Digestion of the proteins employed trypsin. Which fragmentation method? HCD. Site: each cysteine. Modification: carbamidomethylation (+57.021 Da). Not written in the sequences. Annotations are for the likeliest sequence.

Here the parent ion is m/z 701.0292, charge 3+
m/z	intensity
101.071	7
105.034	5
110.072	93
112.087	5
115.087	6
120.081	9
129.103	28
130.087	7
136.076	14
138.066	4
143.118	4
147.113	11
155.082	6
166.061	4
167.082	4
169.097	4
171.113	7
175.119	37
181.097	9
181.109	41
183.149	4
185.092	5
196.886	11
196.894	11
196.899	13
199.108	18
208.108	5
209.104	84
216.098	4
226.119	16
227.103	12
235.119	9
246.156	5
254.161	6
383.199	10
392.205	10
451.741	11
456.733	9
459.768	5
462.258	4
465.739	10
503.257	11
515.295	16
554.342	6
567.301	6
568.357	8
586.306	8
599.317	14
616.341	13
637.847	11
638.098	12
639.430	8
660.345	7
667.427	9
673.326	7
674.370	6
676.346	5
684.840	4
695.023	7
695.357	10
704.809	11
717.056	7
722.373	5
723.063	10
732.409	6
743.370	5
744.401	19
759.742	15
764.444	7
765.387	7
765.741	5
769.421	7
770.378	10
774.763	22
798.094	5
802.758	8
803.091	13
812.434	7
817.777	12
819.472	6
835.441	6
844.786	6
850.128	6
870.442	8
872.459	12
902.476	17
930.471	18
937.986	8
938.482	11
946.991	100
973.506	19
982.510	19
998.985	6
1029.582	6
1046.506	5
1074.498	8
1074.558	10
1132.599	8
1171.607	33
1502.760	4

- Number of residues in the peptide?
  Peptide length = 18 residues.

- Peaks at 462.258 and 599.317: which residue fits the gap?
  The gap is 137.059, which matches histidine (H), residue mass 137.059.

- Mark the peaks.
  101.07,immonium Q
110.07,immonium H
112.09,immonium R-NH3
120.08,immonium F
167.08,internal-PS-H2O
169.10,internal-AP
171.11,internal-PT-CO
175.12,y1
181.10,internal-PT-H2O
181.11,a2
185.09,internal-PS
199.11,internal-PT
209.10,b2
235.12,internal-HP
254.16,internal-PR
383.20,b7-H2O 2+
392.21,b7 2+
456.73,b8-H2O 2+
462.26,b4
465.74,b8 2+
503.26,y4
586.31,y10 2+
599.32,b5
616.34,y5
695.02,precursor-H2O 3+
695.36,precursor-NH3 3+
722.37,internal-PRHPSF
743.37,b13 2+
744.40,y6
765.39,b7-H2O
872.46,y7
902.48,a8
930.47,b8
937.99,y16-H2O 2+
938.48,y16-NH3 2+
946.99,y16 2+
973.51,y8
982.51,y17 2+
1074.56,y9
1171.61,y10
1502.76,y13

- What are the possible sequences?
  HAPRHPSFPTTQQLNVDR
Match probability: 99%

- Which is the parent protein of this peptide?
  Nidogen-2 (NID2, Q14112), residues 711 to 728.